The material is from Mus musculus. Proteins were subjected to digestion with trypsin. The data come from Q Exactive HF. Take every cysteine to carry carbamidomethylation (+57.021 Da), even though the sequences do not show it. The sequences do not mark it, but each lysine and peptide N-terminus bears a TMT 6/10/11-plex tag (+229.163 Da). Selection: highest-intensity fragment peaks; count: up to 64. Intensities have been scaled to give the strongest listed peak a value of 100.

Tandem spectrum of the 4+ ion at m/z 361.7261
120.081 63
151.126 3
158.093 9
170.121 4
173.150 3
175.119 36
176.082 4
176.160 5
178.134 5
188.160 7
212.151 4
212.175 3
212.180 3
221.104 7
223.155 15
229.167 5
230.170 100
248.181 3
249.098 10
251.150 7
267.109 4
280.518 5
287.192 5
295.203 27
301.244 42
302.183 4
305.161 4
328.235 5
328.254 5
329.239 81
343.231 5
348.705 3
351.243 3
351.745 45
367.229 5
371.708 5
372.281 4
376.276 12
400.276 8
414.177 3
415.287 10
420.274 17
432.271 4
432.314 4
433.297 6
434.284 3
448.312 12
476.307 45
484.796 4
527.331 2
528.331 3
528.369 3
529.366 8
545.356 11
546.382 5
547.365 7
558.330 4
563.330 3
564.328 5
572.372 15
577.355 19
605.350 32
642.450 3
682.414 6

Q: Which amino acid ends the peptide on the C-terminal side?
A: Arginine, symbol R.

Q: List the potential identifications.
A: VFEHIGKR
Reliability: 0.99

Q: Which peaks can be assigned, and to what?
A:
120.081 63 Imm-F
151.126 3 n/a
158.093 9 y1-NH3
170.121 4 n/a
173.150 3 n/a
175.119 36 y1
176.082 4 n/a
176.160 5 n/a
178.134 5 n/a
188.160 7 n/a
212.151 4 n/a
212.175 3 n/a
212.180 3 n/a
221.104 7 n/a
223.155 15 internal HI-CO
229.167 5 n/a
230.170 100 tag ion
248.181 3 n/a
249.098 10 internal EH-H2O
251.150 7 internal HI
267.109 4 internal EH
280.518 5 y5^3
287.192 5 n/a
295.203 27 y3^2
301.244 42 a1
302.183 4 n/a
305.161 4 n/a
328.235 5 n/a
328.254 5 n/a
329.239 81 b1
343.231 5 y4-NH3^2
348.705 3 n/a
351.243 3 n/a
351.745 45 y4^2
367.229 5 n/a
371.708 5 b4^2
372.281 4 n/a
376.276 12 n/a
400.276 8 n/a
414.177 3 internal FEH
415.287 10 internal GK
420.274 17 y5^2
432.271 4 n/a
432.314 4 n/a
433.297 6 n/a
434.284 3 n/a
448.312 12 a2
476.307 45 b2
484.796 4 y6^2
527.331 2 n/a
528.331 3 n/a
528.369 3 internal IGK
529.366 8 n/a
545.356 11 n/a
546.382 5 n/a
547.365 7 n/a
558.330 4 y7^2
563.330 3 n/a
564.328 5 n/a
572.372 15 y3-NH3
577.355 19 a3
605.350 32 b3
642.450 3 n/a
682.414 6 n/a